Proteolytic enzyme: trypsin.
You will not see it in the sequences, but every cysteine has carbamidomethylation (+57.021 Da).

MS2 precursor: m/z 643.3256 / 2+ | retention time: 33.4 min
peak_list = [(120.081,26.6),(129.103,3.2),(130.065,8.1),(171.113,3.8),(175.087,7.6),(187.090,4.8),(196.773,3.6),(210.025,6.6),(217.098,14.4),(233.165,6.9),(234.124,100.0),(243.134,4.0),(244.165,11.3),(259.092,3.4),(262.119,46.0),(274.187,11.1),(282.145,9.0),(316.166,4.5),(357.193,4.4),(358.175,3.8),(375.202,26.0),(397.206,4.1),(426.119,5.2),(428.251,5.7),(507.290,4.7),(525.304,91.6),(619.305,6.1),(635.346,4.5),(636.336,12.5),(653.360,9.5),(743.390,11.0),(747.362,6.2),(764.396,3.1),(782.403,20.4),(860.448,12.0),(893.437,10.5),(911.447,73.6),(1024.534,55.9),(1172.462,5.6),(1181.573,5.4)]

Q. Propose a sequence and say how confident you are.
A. NFIEEQPPSPK
Assignment confidence: 99%

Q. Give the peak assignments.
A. 120.081 [immonium F] | 129.103 [y1-H2O] | 234.124 [a2] | 243.134 [int. IE] | 244.165 [y2] | 259.092 [int. EE] | 262.119 [b2] | 282.145 [int. PPS] | 357.193 [b3-H2O] | 358.175 [b3-NH3] | 375.202 [b3] | 428.251 [y4] | 507.290 [y5-H2O] | 525.304 [y5] | 635.346 [y6-H2O] | 636.336 [y6-NH3] | 653.360 [y6] | 764.396 [y7-H2O] | 782.403 [y7] | 893.437 [y8-H2O] | 911.447 [y8] | 1024.534 [y9]

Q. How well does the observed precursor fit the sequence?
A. The calculated m/z equals 643.3248; accordingly, the error equals +1.3 ppm.